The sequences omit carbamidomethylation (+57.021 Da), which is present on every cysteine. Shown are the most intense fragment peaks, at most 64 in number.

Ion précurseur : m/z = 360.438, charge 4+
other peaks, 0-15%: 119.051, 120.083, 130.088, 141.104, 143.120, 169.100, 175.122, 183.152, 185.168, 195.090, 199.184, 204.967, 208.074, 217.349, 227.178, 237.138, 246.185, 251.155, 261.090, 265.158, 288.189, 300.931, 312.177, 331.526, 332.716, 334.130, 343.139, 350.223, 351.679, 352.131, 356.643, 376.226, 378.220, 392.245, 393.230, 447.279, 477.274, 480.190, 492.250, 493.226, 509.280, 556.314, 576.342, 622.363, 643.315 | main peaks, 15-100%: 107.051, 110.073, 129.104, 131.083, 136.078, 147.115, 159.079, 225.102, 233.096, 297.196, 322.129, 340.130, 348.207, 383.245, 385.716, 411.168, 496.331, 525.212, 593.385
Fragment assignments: 110.073 [H immonium]; 129.104 [y(1)-H2O]; 130.088 [y(1)-NH3]; 131.083 [int. SA-CO]; 136.078 [Y immonium]; 141.104 [int. AP-CO]; 147.115 [y(1)]; 159.079 [int. SA]; 169.100 [int. AP]; 225.102 [b(2)]; 237.138 [int. HV]; 246.185 [y(2)]; 251.155 [y(7)+++]; 297.196 [y(5)++]; 332.716 [y(6)++]; 340.130 [b(3)]; 348.207 [int. PLH]; 350.223 [int. LHV]; 383.245 [y(3)]; 411.168 [b(4)]; 447.279 [int. PLHV]; 496.331 [y(4)]; 525.212 [b(5)]; 593.385 [y(5)]
Possible sequences:
* SHDANYSAPLHVK, 99%
Monoisotopic mass: 1437.7001 Da
Explained intensity: 63%
Bond coverage: 11 of 12
Precursor neutral mass: 1437.723 Da
Residues whose order the peaks leave open: S1-H2

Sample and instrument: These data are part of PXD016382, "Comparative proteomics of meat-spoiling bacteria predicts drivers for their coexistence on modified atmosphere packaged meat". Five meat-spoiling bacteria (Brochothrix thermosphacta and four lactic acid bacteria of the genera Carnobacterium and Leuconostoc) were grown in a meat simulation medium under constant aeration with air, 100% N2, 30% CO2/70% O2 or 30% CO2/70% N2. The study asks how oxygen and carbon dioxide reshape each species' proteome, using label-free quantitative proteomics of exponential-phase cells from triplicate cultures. The enzyme used for digestion was trypsin. Instrument: Q Exactive HF-X (fragmentation by HCD).